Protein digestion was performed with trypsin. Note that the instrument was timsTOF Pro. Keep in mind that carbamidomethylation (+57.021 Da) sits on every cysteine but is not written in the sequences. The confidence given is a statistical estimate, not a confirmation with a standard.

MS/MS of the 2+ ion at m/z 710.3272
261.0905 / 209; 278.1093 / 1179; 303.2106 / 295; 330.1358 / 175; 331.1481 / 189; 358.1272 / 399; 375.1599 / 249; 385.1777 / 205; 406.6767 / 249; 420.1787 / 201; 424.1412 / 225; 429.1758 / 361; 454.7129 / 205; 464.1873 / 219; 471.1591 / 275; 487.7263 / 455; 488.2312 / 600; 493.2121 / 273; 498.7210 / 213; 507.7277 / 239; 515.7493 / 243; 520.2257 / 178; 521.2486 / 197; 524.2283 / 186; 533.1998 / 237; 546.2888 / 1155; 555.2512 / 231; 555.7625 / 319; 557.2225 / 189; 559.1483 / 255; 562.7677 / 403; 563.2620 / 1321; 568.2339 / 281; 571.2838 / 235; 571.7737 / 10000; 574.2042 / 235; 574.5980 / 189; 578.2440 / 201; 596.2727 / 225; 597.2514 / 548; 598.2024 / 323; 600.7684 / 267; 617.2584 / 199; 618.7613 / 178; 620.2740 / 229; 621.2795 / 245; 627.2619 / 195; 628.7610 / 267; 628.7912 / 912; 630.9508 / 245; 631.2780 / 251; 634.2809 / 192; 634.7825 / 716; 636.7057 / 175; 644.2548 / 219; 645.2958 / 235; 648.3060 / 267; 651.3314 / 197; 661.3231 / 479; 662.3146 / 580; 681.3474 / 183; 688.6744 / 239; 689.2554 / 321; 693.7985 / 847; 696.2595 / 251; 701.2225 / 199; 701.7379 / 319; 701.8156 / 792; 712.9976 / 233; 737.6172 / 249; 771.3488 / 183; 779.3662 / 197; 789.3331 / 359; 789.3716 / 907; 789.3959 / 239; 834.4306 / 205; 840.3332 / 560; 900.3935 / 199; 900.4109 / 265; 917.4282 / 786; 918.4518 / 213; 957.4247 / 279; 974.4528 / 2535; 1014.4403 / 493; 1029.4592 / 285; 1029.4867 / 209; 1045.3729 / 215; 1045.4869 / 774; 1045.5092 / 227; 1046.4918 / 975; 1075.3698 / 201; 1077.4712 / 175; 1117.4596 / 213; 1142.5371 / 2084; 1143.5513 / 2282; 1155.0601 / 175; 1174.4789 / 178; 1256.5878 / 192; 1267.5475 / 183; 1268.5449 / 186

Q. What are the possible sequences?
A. YNPAGQQDQDRK, probability 99%

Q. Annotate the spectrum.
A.
- 261.0905: b2-NH3
- 278.1093: b2
- 303.2106: y2
- 375.1599: b3
- 385.1777: internal AGQQ
- 429.1758: b4-NH3
- 487.7263: y8^2+
- 546.2888: y4
- 562.7677: y10-H2O^2+
- 563.2620: y10-NH3^2+
- 571.7737: y10^2+
- 597.2514: internal PAGQQD
- 620.2740: y11-NH3^2+
- 628.7610: b11-NH3^2+
- 628.7912: y11^2+
- 631.2780: b6
- 661.3231: y5
- 701.8156: p-NH3^2+
- 789.3959: y6
- 900.4109: y7-NH3
- 917.4282: y7
- 957.4247: y8-NH3
- 974.4528: y8
- 1045.5092: y9
- 1117.4596: b10
- 1142.5371: y10
- 1256.5878: y11